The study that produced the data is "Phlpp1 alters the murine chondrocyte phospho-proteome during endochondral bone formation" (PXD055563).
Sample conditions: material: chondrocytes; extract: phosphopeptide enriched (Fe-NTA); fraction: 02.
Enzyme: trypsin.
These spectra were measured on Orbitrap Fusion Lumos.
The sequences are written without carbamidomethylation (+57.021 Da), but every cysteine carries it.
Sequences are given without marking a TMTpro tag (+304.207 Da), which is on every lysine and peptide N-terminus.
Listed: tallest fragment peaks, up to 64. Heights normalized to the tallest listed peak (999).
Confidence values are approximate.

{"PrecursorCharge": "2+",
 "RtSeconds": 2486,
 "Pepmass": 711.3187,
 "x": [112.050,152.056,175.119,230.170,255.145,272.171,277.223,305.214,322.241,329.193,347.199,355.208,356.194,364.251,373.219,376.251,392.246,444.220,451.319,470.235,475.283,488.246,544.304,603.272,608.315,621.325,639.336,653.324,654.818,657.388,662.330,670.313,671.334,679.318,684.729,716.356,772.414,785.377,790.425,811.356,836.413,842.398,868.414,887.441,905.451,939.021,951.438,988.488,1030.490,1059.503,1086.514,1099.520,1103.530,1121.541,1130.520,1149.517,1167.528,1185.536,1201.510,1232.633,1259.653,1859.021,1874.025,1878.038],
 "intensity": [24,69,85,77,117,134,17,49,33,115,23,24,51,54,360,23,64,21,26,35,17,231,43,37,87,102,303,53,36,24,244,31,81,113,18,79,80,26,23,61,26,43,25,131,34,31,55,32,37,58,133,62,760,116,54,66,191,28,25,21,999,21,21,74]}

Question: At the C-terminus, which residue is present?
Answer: R = arginine.

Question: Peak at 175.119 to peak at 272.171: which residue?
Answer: The separation is 97.052, consistent with proline (P) at residue mass 97.053.

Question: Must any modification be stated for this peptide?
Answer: Yes, it bears oxidation on M2 and phosphorylation on S3.

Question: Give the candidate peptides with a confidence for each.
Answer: SM[Oxidation]S[Phospho]IDDTPR (secure)

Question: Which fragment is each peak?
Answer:
- 175.119: y1
- 255.145: y2-NH3
- 272.171: y2
- 305.214: intact tag
- 355.208: y3-H2O
- 356.194: y3-NH3
- 364.251: a1
- 373.219: y3
- 392.246: b1
- 470.235: y4-H2O
- 475.283: b2-CH4SO
- 488.246: y4
- 603.272: y5
- 662.330: p-H3PO4^2
- 679.318: p-CH4SO^2
- 716.356: y6
- 785.377: y7-H3PO4
- 836.413: b5-H3PO4
- 951.438: b6-H3PO4

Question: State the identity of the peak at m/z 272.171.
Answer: m/z 272.171 is due to y2, that is, the last 2 residues (PR), charge 1+.